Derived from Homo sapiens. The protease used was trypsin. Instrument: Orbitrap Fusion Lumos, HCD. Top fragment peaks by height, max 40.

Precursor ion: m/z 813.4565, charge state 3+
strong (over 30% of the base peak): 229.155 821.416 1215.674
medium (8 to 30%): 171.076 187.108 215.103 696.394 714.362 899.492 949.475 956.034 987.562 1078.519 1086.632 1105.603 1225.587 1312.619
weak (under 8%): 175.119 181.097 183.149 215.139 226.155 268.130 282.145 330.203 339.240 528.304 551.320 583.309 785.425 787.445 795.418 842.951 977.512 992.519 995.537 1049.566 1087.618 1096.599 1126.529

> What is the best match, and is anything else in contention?
KPLPDHVSIVEPKDEILPTTPI
Confidence: 0.99
Other contenders: nothing close

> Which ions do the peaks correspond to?
187.108,internal-VS
226.155,b2
229.155,y2
330.203,y3
339.240,b3
528.304,y5
551.320,b5
583.309,internal-PKDEI
696.394,internal-PKDEIL
787.445,b7
842.951,b15^2+
899.492,b16^2+
956.034,b17^2+
987.562,b9
1086.632,b10
1096.599,b20-H2O^2+
1105.603,b20^2+
1215.674,b11

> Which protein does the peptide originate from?
Small ribosomal subunit protein uS3 (RPS3, P23396), residues 202 to 223.

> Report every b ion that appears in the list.
b2, b3, b5, b7, b9, b10, b11, b15, b16, b17 and b20.

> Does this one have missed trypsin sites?
Missed sites: 1, after K13.